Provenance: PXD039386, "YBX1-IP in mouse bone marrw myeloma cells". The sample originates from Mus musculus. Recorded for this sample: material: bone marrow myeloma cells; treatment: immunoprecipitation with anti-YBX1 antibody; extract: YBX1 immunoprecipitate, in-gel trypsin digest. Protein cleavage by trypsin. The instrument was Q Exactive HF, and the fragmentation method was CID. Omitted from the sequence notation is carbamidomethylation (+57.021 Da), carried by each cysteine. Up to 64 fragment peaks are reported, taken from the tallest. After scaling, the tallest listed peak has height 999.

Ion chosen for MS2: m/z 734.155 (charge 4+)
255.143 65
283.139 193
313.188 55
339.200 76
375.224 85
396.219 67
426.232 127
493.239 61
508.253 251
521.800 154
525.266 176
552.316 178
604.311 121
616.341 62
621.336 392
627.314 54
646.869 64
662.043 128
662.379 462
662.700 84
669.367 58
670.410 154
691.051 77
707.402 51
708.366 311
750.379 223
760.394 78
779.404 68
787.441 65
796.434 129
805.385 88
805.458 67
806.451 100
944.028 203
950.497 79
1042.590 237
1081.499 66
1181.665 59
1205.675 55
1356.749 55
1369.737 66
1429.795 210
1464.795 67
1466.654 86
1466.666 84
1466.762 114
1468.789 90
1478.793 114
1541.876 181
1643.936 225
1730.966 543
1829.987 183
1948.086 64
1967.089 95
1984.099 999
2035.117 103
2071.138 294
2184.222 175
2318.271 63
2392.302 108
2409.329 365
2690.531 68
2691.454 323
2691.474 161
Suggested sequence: LEPGQPQLSPGVSTIHLHPQFPVVVEK (99%)
Modifications: none | Elemental formula: C135H213N35O38 | Matched intensity: 62% | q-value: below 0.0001 | From protein: Latent-transforming growth factor beta-binding protein 1 (Ltbp1, Q8CG19) | Position in protein: 810-836 | Organism: Mus musculus | Observed mass: 2932.591 Da
Ions assigned: [(283.139, "internal PGQ"), (339.200, "internal PQL"), (375.224, "y3+"), (426.232, "internal PQLS"), (508.253, "internal PGQPQ"), (521.800, "y9++"), (525.266, "b5+"), (604.311, "b6-H2O+"), (621.336, "internal PGQPQL"), (646.869, "y11++"), (662.043, "y18+++"), (670.410, "y6+"), (691.051, "y19+++"), (750.379, "b7+"), (944.028, "y17++"), (950.497, "b9+"), (1042.590, "y9+"), (1429.795, "y12+"), (1643.936, "y14+"), (1730.966, "y15+"), (1967.089, "y18-NH3+"), (1984.099, "y18+"), (2071.138, "y19+"), (2184.222, "y20+"), (2392.302, "y22-NH3+"), (2409.329, "y22+"), (2691.454, "y25+")]